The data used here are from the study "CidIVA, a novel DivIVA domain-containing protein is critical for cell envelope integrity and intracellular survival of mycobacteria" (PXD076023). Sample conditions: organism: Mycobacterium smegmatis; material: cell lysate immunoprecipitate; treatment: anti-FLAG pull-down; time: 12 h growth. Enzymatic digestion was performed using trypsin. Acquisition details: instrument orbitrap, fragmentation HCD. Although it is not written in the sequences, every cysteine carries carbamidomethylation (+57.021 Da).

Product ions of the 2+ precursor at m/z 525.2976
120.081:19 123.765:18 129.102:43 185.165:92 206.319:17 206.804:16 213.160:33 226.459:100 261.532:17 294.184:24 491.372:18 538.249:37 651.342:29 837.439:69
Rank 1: LVSVIN(deam)EFK (fairly confident)
Modified residues: deamidation on N6
Elemental formula: C49H80N10O15
Error: +0.2 ppm
Measured neutral mass: 1048.581 Da
Assigned peaks: imm(F) (120.081) | y1-H2O (129.102) | a2 (185.165) | b2 (213.160) | y2 (294.184) | y4 (538.249) | y5 (651.342) | y7 (837.439)